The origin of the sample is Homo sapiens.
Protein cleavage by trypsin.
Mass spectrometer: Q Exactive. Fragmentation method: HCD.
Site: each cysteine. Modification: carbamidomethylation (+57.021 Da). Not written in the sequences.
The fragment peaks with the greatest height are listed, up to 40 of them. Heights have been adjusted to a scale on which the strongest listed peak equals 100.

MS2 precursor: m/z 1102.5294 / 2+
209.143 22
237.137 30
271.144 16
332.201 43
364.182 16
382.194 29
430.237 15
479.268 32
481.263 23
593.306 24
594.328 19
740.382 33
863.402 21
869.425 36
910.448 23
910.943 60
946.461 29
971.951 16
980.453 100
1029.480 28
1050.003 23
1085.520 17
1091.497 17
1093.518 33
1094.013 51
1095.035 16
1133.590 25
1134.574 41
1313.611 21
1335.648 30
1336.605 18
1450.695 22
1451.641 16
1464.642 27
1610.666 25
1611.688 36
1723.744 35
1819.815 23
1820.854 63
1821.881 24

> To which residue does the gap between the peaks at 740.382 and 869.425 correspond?
The two peaks differ by 129.043; this matches glutamate (E), residue mass 129.043.

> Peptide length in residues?
18 amino acid residues.

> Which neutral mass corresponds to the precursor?
Evaluating 2 × (m/z − 1.00728) gives 2203.044 Da.

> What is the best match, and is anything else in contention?
1. FPHVLCHNCAVEFNFGQK [near certain]

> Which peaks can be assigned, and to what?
[(209.14, "int HV-CO"), (237.14, "int HV"), (332.20, "y3"), (364.18, "b3-H2O"), (382.19, "b3"), (479.27, "y4"), (481.26, "b4"), (593.31, "y5"), (594.33, "b5"), (740.38, "y6"), (863.40, "b14^2+"), (869.43, "y7"), (971.95, "y16-NH3^2+"), (980.45, "y16^2+"), (1029.48, "b17^2+"), (1093.52, "precursor-H2O^2+"), (1094.01, "precursor-NH3^2+"), (1313.61, "y11"), (1464.64, "b12"), (1610.67, "y13"), (1611.69, "b13"), (1723.74, "y14")]

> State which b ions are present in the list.
b3, b4, b5, b12, b13, b14 and b17.

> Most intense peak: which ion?
What appears at m/z 980.453 is y16^2+, namely the last 16 residues (HVLCHNCAVEFNFGQK), charge 2+.

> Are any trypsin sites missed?
Zero missed sites.